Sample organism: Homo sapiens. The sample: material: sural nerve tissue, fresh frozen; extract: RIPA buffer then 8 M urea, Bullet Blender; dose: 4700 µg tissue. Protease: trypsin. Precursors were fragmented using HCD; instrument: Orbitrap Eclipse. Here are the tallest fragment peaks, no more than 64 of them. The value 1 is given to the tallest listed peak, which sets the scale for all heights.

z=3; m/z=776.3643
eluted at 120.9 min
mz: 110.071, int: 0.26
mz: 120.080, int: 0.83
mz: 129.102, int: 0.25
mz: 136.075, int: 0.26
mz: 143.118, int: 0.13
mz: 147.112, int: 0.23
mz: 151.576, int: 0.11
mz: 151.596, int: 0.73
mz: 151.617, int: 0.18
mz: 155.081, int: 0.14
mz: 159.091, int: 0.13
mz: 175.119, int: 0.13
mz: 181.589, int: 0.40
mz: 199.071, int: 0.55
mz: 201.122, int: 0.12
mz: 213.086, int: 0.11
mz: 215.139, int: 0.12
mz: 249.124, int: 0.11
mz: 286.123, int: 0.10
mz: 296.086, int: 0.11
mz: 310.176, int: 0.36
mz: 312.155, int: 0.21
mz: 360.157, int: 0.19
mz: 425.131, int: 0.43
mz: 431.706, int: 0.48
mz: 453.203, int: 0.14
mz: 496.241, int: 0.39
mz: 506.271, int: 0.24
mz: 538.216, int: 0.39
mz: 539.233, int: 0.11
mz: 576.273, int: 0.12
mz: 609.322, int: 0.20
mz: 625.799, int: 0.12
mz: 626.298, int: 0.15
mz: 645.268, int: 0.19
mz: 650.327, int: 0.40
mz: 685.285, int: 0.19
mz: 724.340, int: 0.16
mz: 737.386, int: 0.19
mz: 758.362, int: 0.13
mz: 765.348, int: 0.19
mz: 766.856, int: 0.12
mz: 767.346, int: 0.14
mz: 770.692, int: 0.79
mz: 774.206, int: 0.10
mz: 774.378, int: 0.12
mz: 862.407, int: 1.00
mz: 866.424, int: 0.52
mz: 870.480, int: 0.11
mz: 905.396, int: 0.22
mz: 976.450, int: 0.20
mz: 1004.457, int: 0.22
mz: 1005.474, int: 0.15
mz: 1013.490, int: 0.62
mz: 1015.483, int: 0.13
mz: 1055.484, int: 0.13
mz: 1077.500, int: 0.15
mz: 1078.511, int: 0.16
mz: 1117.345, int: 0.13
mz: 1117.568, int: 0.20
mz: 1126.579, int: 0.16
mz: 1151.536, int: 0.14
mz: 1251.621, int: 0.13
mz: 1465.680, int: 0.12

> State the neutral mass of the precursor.
2326.071 Da, where the mass equals 3 times (m/z − 1.00728).

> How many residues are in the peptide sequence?
Residue count: 21.

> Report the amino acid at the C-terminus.
Arginine, R.

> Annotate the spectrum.
y1 +R	175.119
y4 +PAY	506.271
y6 +GS	650.327
y7 +D	765.348
y8 +P	862.407
y8(2+)	431.706
y9 +N	976.450
y10 +T	1077.500
b2 +PG	155.081
b3 +M	286.123
b6 +PFD	645.268
b7 +L	758.362
b8 +M(ox)	905.396
b9 +V	1004.457
b10 +F	1151.536
b13 +VTN	1465.680
y5-NH3	576.273
y19-NH3(2+)	1078.511
precursor-NH3(3+)	770.692
int(PFD)	360.157
imm F	120.080
imm Y	136.075

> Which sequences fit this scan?
1) PGMPFDLM(ox)VFVTNPDGSPAYR 99%